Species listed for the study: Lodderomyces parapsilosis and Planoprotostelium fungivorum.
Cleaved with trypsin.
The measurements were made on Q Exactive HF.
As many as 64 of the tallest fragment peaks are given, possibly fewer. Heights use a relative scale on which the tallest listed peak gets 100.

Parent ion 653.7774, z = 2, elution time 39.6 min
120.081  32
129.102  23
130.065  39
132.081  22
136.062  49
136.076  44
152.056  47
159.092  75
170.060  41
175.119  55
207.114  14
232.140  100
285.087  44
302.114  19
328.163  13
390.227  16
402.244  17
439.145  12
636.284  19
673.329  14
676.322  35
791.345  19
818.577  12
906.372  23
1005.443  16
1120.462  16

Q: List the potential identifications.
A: {"WDVDDC[Carbamidomethyl]NGGLR": "very high, 99%"}

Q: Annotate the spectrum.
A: 159.09 [immonium W] | 175.12 [y(1)] | 302.11 [b(2)] | 402.24 [y(4)] | 676.32 [y(6)] | 791.35 [y(7)] | 906.37 [y(8)] | 1005.44 [y(9)] | 1120.46 [y(10)]